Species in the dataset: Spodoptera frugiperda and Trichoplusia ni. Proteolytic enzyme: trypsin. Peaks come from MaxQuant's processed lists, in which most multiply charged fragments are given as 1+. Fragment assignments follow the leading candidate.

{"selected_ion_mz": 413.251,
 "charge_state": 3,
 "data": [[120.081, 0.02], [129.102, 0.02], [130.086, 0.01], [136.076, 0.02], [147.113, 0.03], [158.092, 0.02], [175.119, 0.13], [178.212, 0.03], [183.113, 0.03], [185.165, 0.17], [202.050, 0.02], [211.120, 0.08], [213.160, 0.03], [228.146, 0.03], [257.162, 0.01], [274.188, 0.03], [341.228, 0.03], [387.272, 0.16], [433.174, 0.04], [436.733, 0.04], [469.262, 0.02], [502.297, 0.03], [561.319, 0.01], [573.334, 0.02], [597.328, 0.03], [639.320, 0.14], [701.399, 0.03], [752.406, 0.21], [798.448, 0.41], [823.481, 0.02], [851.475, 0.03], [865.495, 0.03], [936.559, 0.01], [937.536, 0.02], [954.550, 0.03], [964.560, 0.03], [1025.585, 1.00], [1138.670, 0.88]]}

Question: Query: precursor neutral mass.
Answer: 1236.731 Da, calculated as (m/z − 1.00728) × 3.

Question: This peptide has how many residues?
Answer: The peptide has 11 residues.

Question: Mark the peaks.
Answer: 175.119 is y1; 274.188 is y2; 387.272 is y3; 502.297 is y4; 573.334 is y5; 701.399 is y6; 798.448 is y7; 954.550 is y8; 1025.585 is y9; 1138.670 is y10; 213.160 is b2; 851.475 is b8; 964.560 is b9; 158.092 is y1-NH3; 257.162 is y2-NH3; 469.262 is y8-NH3^2+; 185.165 is a2; 823.481 is a8; 936.559 is a9; 228.146 is int AR; 341.228 is int LAR

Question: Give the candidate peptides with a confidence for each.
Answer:
  VLARPQADIVR, probability 99%